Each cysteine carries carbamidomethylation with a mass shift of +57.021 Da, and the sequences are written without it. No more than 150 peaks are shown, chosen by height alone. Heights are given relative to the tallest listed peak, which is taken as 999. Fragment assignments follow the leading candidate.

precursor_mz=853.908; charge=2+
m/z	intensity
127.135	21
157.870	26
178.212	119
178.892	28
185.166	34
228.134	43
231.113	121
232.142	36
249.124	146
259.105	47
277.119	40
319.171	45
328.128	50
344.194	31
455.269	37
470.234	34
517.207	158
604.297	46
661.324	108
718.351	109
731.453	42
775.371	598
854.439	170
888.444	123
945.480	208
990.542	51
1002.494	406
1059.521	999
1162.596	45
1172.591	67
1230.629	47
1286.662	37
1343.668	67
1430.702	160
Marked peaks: 232.142 is y2+ +GR, 319.171 is y3+ +S, 604.297 is y6+ +PST, 661.324 is y7+ +G, 718.351 is y8+ +G, 775.371 is y9+ +G, 888.444 is y10+ +L, 945.480 is y11+ +G, 1002.494 is y12+ +G, 1059.521 is y13+ +G, 1172.591 is y14+ +L, 1286.662 is y16+ +GG, 1343.668 is y17+ +G, 1430.702 is y18+ +S, 277.119 is b2+ +EF, 259.105 is b2-H2O+, 517.207 is b6-H2O+, 249.124 is a2+, 228.134 is int(GGL)
Sequence: EFSGGGLGGGLGGGPSTSGR
Certainty: 99%
Molecular formula: C70H111N23O27; Share of listed intensity explained: 80%; Backbone bonds with an ion: 14 of 19; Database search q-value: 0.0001; Organism: Trichoplusia ni; Measured neutral mass: 1705.801 Da; Order not shown by the fragments: E1-F2, P15-T17, G19-R20

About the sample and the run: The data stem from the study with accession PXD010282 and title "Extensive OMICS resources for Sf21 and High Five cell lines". The study's record names Spodoptera frugiperda and Trichoplusia ni. The protease here was trypsin. Fragment peaks have been charge-reduced to 1+ wherever their charge could be determined.